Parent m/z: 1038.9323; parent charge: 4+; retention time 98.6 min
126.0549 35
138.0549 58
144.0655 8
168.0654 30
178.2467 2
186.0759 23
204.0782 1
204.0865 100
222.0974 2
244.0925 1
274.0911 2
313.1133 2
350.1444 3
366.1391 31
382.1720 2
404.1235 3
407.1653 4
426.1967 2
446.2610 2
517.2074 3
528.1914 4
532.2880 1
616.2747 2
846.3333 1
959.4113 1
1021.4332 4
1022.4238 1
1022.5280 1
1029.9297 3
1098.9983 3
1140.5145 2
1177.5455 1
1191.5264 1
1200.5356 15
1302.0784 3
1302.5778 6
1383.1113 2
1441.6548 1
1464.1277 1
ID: DQC(cam)IVDDITYNVNDTFHK with an N-glycan of about 1956 Da, composition not settled (probable, 90%)
Peak identities: 532.2880 y4+ | 244.0925 b2+ +DQ | 404.1235 b3+ +C(cam) | 517.2074 b4+ +I | 616.2747 b5+ +V | 846.3333 b7+ +DD | 959.4113 b8+ +I | 138.0549 ox HexNAc fragment | 144.0655 ox HexNAc fragment | 168.0654 ox HexNAc-2H2O | 186.0759 ox HexNAc-H2O | 204.0865 ox HexNAc | 366.1391 ox HexHexNAc | 528.1914 ox Hex2HexNAc | 1098.9983 Y0++ | 1200.5356 Y1++ | 1302.0784 Y2++ | 1383.1113 Y3++ | 1464.1277 Y4++ | 1302.5778 Y2++ 13C

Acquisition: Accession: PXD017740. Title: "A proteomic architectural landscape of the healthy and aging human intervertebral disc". organism=Homo sapiens. Sample details: material: intervertebral disc; extract: 4M guanidine hydrochloride extract, tryptic peptides; fraction: high pH reversed-phase fraction 2. Proteolysis was carried out with trypsin. Measured on Orbitrap Fusion Lumos (HCD).